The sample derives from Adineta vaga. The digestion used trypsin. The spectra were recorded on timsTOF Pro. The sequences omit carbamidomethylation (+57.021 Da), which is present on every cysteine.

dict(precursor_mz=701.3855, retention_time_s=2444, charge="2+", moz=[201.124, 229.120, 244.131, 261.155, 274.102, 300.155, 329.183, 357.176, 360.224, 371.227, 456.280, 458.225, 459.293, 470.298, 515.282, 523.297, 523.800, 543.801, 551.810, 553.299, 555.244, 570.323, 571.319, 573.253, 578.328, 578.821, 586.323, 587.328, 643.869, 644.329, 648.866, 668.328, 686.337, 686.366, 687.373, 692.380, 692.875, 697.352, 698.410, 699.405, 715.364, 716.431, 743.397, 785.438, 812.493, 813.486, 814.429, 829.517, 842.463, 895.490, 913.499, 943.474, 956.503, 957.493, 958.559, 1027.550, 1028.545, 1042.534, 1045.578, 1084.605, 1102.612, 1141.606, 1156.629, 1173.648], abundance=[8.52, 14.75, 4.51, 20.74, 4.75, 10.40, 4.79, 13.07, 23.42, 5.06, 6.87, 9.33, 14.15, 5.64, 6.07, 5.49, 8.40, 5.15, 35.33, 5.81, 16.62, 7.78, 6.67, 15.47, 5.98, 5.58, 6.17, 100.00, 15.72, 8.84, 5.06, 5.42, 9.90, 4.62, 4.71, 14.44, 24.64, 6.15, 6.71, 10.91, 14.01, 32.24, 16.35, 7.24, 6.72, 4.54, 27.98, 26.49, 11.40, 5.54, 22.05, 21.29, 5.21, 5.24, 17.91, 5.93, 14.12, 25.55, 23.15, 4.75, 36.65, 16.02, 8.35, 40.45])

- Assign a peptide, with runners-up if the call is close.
  DIAGSELKEVVNK
Certainty: 99%

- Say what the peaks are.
  y(11)++ (587.328); y(11) (1173.648); y(10) (1102.612); y(10)++ (551.810); y(6) (716.431); b(8) (814.429); y(7) (829.517); b(10) (1042.534); p-NH3++ (692.875); y(3) (360.224); y(9) (1045.578); b(9) (943.474); y(2) (261.155); y(8) (958.559); b(6)-H2O (555.244); b(11) (1141.606); y(12)++ (643.869); b(6) (573.253); b(2) (229.120); p-H2O++ (692.380); y(4) (459.293); b(4) (357.176); y(6)-NH3 (699.405); b(3) (300.155); b(7) (686.337); a(2) (201.124); y(11)-NH3 (1156.629); y(5)-H2O (570.323); KEVV internal (456.280); y(7)-NH3 (812.493); y(11)-H2O++ (578.328); LKEV internal (470.298); y(11)-NH3++ (578.821); y(9)++ (523.297); b(7)-H2O (668.328); ELK internal (371.227); a(4) (329.183); GSE internal (274.102); y(10)-H2O (1084.605); y(2)-NH3 (244.131)

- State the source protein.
  Small ribosomal subunit protein eS1 (EDS130_LOCUS25628, A0A814WRY6, Adineta ricciae), residues 177 to 189; the same sequence is also encoded elsewhere (other genes: 6).